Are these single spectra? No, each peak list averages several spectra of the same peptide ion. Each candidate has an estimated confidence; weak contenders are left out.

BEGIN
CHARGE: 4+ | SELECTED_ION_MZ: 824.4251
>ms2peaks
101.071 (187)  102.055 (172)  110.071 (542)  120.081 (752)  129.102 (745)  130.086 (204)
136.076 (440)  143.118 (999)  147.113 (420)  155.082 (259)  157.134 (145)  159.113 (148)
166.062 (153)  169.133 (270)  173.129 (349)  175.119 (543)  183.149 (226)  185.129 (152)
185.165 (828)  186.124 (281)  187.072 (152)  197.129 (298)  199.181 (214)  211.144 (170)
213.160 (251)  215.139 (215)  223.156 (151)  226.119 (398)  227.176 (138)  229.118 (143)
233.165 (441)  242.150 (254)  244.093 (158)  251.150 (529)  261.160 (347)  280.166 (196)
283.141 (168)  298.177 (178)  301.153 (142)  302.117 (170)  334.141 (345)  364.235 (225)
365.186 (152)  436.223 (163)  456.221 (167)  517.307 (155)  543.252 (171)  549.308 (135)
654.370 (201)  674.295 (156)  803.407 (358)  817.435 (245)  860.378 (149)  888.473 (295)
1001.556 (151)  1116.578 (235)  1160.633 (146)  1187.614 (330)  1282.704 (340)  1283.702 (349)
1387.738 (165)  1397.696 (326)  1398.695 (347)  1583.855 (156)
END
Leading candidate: LVGDSLGMTVQGHDSTLPVTVADIAYHTAAVR (fairly high, 90%)
Modifications: none
Formula: C143H232N40O47S
Intensity explained: 31%
Bonds covered: 11 of 31
Taxon: Escherichia coli
Residues whose order the peaks leave open: L1-V2, G3-L17, P18-V19, T20-V21, T28-V31
Peak identities:
101.071	imm. Q
110.071	imm. H
136.076	imm. Y
175.119	y1
185.165	a2
213.160	b2
242.150	internal AAV
280.166	internal PVT-H2O
298.177	internal PVT
436.223	y8-NH3++
517.307	y5
654.370	y6
817.435	y7
888.473	y8
1001.556	y9
1116.578	y10
1187.614	y11
1387.738	y13
1583.855	y15

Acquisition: The biological material was derived from Escherichia coli. Fragmentation by HCD.